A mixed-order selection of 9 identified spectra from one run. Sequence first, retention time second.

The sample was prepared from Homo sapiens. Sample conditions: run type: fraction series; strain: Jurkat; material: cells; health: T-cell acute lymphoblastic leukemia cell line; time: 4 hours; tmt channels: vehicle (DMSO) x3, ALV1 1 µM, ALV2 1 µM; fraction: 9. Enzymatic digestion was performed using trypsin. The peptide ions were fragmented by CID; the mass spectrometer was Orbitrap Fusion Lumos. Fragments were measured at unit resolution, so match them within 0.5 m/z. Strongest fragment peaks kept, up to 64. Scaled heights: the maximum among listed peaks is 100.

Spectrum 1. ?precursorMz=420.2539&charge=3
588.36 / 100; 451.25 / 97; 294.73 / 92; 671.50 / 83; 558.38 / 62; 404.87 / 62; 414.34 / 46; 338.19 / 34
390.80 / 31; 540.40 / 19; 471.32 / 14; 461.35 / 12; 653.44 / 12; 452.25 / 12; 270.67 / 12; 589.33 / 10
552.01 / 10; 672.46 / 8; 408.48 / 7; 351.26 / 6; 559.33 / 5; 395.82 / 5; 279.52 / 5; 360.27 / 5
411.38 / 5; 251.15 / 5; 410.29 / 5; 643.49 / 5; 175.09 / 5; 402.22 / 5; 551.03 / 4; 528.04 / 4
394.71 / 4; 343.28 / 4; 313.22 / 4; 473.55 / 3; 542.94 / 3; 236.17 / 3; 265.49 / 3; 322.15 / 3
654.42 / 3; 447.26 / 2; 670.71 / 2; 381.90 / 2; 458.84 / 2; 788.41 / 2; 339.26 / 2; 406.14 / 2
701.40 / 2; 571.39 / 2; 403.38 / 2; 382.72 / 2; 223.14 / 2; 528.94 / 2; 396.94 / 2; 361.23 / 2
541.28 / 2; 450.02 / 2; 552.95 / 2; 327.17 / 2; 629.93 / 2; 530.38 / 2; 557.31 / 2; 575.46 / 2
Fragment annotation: y4 = 588.36, y3 = 451.25, y4^2+ = 294.73, b4 = 671.50, b3 = 558.38, b5^2+ = 404.87, parent-H2O^3+ = 414.34, y2 = 338.19, b3-H2O = 540.40, b2 = 471.32, b6^2+ = 461.35, b4-H2O = 653.44, y3 13C = 452.25, y4 13C = 589.33, b4 13C = 672.46, y5^2+ = 351.26, b3 13C = 559.33, y1 = 175.09, y6^2+ = 394.71, b1 = 343.28, b7^2+ = 542.94, y7^2+ = 458.84, y6 = 788.41, y5 = 701.40, b3-H2O 13C = 541.28
Rank 1: [TMT6plex]-LQSLHLYR
ID confidence: confident, 99%
Competing matches: none
Elution time: 60.0 minutes

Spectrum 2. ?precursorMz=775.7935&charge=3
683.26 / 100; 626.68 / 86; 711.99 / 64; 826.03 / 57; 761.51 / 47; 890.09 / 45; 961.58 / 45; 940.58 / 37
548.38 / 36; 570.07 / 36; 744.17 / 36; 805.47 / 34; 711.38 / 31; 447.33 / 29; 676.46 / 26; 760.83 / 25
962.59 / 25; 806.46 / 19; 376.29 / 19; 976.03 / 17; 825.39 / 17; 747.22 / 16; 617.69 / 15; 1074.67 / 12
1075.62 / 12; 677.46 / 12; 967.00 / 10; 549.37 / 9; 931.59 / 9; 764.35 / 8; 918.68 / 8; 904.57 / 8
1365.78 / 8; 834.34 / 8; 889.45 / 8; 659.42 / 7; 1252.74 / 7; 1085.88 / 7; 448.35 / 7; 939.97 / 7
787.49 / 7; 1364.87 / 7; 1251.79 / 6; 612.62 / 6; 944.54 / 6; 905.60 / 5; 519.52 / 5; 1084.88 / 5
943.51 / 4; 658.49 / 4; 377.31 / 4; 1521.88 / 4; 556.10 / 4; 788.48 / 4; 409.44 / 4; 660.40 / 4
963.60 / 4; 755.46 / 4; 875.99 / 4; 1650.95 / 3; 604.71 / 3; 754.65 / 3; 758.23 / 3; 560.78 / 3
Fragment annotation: b8^2+ = 683.26, b7^2+ = 626.68, y7 = 961.58, y3 = 548.38, b6^2+ = 570.07, y5 = 805.47, b9^2+ = 711.38, y2 = 447.33, y4 = 676.46, b10^2+ = 760.83, y7 13C = 962.59, y5 13C = 806.46, y1 = 376.29, b14^2+ = 976.03, b11^2+ = 825.39, b7-H2O^2+ or b7-NH3^2+ = 617.69, y8 = 1074.67, y4 13C = 677.46, b14-H2O^2+ or b14-NH3^2+ = 967.00, y3 13C = 549.37, y6 = 904.57, b12^2+ = 889.45, y4-NH3 = 659.42, y2 13C = 448.35, b13^2+ = 939.97, y5-H2O = 787.49, b8 = 1364.87, b7 = 1251.79, y7-NH3 = 944.54, y6 13C = 905.60, b5^2+ = 519.52, y7-H2O = 943.51, y4-H2O = 658.49, y1 13C = 377.31, b3^2+ = 409.44, y4-NH3 13C = 660.40
Rank 1: [TMT6plex]-K[TMT6plex]TEGYTIIGVEQTAK[TMT6plex]
ID confidence: confident, 99%
Competing matches: none
Elution time: 88.1 minutes

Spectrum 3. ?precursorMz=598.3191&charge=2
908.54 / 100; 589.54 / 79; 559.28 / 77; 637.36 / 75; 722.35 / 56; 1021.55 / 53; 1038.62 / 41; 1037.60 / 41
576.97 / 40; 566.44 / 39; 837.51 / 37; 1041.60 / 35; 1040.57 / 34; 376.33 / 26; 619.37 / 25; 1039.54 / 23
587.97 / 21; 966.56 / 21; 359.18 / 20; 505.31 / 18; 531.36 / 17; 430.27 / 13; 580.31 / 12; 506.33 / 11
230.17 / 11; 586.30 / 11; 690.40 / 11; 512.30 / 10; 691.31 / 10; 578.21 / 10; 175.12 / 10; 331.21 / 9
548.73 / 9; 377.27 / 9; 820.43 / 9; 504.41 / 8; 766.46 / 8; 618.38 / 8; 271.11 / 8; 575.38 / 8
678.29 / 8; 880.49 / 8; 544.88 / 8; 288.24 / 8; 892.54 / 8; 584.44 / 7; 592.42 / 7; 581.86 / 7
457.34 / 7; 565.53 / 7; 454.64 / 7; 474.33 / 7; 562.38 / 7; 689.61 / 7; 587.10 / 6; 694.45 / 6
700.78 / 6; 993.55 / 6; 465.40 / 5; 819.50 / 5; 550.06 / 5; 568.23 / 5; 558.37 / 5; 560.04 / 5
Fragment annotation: b5 = 908.54, parent-H2O^2+ = 589.54, b3 = 559.28, y4 = 637.36, b4 = 722.35, b6 = 1021.55, y6 = 837.51, y4-H2O = 619.37, b1 = 359.18, a3 = 531.36, b2 = 430.27, y1 = 175.12, a1 = 331.21, y6-NH3 = 820.43, y5 = 766.46, a5 = 880.49, y2 = 288.24, y3-NH3 = 457.34, y3 = 474.33, a4 = 694.45, a6 = 993.55, y6-H2O = 819.50
Rank 1: [TMT6plex]-EAEYWLR
ID confidence: confident, 99%
Competing matches: none
Elution time: 68.1 minutes

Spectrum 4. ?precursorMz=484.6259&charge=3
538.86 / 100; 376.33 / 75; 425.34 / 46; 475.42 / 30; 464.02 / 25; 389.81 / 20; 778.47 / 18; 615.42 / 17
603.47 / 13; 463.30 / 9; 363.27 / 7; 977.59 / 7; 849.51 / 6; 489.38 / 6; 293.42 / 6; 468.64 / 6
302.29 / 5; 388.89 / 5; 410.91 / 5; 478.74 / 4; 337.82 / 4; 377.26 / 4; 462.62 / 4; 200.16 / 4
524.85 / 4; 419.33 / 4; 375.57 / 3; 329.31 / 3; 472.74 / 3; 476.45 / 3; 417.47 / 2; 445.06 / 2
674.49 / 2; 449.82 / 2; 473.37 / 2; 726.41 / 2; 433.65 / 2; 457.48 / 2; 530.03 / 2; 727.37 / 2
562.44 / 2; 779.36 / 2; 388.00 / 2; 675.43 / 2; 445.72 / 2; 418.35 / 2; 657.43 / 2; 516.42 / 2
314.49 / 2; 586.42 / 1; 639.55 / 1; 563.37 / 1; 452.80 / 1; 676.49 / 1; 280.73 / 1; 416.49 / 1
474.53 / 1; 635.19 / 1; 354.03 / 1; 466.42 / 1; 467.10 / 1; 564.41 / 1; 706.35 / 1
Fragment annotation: b8^2+ = 538.86, y1 = 376.33, b6^2+ = 425.34, y2 = 475.42, b5^2+ = 389.81, b5 = 778.47, b4 = 615.42, y3 = 603.47, b7 = 977.59, b6 = 849.51, b7^2+ = 489.38, y3^2+ = 302.29, y4^2+ = 337.82, y1 13C = 377.26, y5^2+ = 419.33, y2 13C = 476.45, y4 = 674.49, b5 13C = 779.36
Rank 1: [TMT6plex]-QGTVYAQVK[TMT6plex]
ID confidence: confident, 99%
Competing matches: none
Elution time: 40.8 minutes

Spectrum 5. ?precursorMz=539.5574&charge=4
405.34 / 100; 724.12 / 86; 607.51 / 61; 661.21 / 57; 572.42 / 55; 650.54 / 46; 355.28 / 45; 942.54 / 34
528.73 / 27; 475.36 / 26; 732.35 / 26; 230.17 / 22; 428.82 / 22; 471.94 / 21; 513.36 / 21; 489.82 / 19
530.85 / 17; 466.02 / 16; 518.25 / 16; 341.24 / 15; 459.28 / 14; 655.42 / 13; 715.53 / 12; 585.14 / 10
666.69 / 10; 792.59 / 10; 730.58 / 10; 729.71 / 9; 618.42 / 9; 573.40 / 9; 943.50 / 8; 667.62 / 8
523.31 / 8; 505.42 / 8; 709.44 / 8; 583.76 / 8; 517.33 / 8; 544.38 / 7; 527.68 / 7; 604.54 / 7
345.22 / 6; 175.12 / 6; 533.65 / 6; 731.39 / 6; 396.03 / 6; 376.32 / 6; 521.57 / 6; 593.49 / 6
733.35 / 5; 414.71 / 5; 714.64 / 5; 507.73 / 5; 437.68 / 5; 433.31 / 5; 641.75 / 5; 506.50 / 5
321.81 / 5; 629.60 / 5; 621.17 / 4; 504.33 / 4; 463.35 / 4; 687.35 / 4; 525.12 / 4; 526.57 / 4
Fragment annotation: y10^2+ = 724.12, b6^2+ = 607.51, b13^3+ = 661.21, b3 = 572.42, y9^2+ = 650.54, b4^2+ = 355.28, y8 = 942.54, y11^3+ = 528.73, b8^3+ = 475.36, y6 = 732.35, b2^2+ = 230.17, b5^2+ = 428.82, y8^2+ = 471.94, b9^3+ = 513.36, b2 = 459.28, b11^3+ = 585.14, y11^2+ = 792.59, y5 = 618.42, b3 13C = 573.40, y8 13C = 943.50, b4 = 709.44, y4 = 517.33, a3 = 544.38, b1 = 345.22, y1 = 175.12, y6 13C = 733.35
Rank 1: [TMT6plex]-DNIHFK[TMT6plex]PINTNLDR
ID confidence: confident, 99%
Competing matches: none
Elution time: 63.4 minutes

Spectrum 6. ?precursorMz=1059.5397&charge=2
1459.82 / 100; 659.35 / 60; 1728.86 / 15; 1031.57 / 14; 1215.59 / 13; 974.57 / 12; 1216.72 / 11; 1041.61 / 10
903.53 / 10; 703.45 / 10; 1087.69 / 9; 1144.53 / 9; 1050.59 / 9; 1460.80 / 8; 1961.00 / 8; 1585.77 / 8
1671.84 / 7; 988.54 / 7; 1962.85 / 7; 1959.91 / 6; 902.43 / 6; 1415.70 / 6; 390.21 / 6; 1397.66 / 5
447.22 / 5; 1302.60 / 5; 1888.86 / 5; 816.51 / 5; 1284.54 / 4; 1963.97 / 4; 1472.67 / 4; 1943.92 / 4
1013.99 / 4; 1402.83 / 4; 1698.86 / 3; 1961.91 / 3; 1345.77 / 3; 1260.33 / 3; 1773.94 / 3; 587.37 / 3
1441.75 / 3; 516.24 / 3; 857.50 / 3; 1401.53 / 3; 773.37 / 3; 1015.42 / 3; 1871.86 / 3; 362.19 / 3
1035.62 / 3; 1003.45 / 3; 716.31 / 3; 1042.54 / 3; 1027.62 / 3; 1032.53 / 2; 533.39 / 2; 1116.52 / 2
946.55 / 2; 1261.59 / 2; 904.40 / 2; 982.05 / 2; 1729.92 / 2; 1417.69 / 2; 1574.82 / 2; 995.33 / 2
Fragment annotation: y15 = 1459.82, b4 = 659.35, y18 = 1728.86, b8 = 1031.57, b10 = 1215.59, y10 = 974.57, y12 = 1216.72, y9 = 903.53, y7 = 703.45, y11 = 1087.69, b9 = 1144.53, parent-H2O^2+ = 1050.59, y15 13C = 1460.80, b14 = 1585.77, y17 = 1671.84, b7 = 902.43, b12 = 1415.70, b1 = 390.21, b12-H2O = 1397.66, b2 = 447.22, b11 = 1302.60, y8 = 816.51, b11-H2O = 1284.54, b13 = 1472.67, b18 = 1943.92, y14 = 1402.83, b15 = 1698.86, y13 = 1345.77, y15-H2O = 1441.75, b6 = 773.37, a1 = 362.19, a8 = 1003.45, b5 = 716.31, b8 13C = 1032.53, y5 = 533.39, a9 = 1116.52, y9 13C = 904.40, y18 13C = 1729.92, y16 = 1574.82
Rank 1: [TMT6plex]-C[Carbamidomethyl]GPDGGEEIASIGILSSAR
ID confidence: confident, 99%
Competing matches: none
Elution time: 129.2 minutes

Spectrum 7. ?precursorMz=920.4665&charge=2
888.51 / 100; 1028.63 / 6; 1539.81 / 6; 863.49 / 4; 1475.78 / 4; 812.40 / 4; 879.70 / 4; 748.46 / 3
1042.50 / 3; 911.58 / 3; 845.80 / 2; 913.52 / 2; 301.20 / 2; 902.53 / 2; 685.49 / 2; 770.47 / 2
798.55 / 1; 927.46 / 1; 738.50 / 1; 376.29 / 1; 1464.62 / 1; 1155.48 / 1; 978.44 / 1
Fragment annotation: b8 = 1028.63, y11 = 1539.81, y4 = 812.40, y6 = 1042.50, parent-H2O^2+ = 911.58, b7 = 913.52, b1 = 301.20, b5 = 685.49, b6 = 798.55, y5 = 927.46, y1 = 376.29, b11 = 1464.62
Rank 1: [TMT6plex]-APSSLIDDC[Carbamidomethyl]M[Oxidation]EK[TMT6plex]
ID confidence: confident, 99%
Competing matches: none
Elution time: 65.3 minutes

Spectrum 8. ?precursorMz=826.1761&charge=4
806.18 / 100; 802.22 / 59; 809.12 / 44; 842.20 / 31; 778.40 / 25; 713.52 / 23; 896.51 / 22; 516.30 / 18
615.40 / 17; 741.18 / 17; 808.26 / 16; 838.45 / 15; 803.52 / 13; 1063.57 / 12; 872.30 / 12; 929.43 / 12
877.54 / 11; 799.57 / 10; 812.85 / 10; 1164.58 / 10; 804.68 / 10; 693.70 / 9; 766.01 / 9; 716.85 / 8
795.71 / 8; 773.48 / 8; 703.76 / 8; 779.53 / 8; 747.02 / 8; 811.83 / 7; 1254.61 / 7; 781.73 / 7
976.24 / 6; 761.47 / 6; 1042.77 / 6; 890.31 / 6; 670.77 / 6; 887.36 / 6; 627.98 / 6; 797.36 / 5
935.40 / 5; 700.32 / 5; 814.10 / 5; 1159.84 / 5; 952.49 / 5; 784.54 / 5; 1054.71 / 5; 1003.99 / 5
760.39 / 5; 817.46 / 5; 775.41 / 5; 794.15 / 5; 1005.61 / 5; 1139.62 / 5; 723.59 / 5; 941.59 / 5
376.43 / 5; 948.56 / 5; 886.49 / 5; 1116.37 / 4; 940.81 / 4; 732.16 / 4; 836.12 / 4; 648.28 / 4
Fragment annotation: b20^3+ = 809.12, b21^3+ = 842.20, y7 = 778.40, b17^3+ = 713.52, b22^3+ = 896.51, y5 = 516.30, y6 = 615.40, y20^3+ or b18-H2O^3+ = 741.18, b6 = 838.45, y10 = 1063.57, b14^2+ = 872.30, y8 = 877.54, y11 = 1164.58, b11^2+ = 716.85, b12^2+ = 773.48, y19^3+ = 703.76, y7 13C = 779.53, y7-NH3 = 761.47, y19^2+ = 1054.71, y18^2+ = 1003.99, b16^2+ = 1005.61
Rank 1: [TMT6plex]-TFSASDWGLTHLVVHEQTGEVYVGAVNR
ID confidence: confident, 99%
Competing matches: none
Elution time: 153.6 minutes

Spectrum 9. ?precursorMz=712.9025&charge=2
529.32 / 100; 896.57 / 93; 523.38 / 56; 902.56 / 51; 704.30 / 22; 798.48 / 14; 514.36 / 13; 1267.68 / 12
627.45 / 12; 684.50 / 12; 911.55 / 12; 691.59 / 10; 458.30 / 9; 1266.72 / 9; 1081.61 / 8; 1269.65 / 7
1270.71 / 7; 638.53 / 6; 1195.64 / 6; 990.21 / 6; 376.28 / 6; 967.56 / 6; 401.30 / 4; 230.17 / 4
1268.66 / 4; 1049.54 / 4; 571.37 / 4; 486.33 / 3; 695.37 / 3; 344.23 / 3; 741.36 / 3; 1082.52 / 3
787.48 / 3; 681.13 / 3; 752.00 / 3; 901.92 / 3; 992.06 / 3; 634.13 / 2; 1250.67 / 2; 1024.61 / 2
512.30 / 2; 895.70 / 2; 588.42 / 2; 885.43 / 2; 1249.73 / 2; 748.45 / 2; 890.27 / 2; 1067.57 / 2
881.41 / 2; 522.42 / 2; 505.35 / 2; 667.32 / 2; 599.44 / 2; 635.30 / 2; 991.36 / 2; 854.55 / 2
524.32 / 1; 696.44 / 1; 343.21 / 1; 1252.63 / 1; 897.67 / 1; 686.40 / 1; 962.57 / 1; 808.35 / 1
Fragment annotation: y2 = 523.38, b6 = 902.56, y4 = 798.48, b3 = 514.36, b4 = 627.45, y5 = 911.55, y7 = 1081.61, y3 = 638.53, y1 = 376.28, b2 = 401.30, b7 = 1049.54, a3 = 486.33, b1 = 344.23, y7 13C = 1082.52, b5 = 787.48, y6 = 1024.61, b6-NH3 = 885.43, y2-H2O = 505.35, y2 13C = 524.32
Rank 1: [TMT6plex]-NGLIC[Carbamidomethyl]DFK[TMT6plex]
ID confidence: confident, 99%
Competing matches: none
Elution time: 99.3 minutes